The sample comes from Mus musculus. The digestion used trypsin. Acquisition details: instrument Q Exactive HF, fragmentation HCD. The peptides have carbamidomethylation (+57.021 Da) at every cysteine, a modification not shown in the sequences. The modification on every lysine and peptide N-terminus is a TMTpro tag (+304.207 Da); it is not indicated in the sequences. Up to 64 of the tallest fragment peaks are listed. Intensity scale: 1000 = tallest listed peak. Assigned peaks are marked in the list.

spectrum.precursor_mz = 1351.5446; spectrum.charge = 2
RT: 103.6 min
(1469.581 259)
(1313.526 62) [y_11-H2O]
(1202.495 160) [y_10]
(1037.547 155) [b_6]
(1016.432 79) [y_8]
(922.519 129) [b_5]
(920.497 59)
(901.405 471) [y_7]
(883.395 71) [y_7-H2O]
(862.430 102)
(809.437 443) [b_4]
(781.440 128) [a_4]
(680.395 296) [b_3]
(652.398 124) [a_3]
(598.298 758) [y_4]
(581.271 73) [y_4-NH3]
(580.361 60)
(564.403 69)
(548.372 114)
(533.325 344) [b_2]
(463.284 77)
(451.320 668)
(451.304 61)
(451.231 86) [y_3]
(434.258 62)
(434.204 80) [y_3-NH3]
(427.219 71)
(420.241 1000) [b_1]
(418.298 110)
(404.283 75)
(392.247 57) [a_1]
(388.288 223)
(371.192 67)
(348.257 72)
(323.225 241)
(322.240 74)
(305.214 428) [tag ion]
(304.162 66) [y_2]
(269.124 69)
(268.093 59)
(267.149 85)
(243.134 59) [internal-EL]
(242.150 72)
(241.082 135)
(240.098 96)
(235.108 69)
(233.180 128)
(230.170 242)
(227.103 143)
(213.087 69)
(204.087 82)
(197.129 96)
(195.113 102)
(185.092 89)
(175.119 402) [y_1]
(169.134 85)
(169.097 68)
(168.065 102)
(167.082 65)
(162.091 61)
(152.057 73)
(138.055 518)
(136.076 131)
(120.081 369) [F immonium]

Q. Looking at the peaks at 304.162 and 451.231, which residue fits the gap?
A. Measured gap 147.069 versus residue mass 147.068: a match to phenylalanine (F).

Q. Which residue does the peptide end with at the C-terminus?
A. Arginine (R).

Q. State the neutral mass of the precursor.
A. The m/z less the proton mass (1.00728), all multiplied by 2, is 2701.075 Da.

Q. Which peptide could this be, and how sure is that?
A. DLFELDS(+79.97)S(+79.97)EGEDSTDFFER
Probability correct: 99%

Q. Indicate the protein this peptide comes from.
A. Nucleolar complex protein 2 homolog (Noc2l, Q9WV70), residues 667 to 685.

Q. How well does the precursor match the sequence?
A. The calculated m/z is 1351.5414, so the error is +2.4 ppm.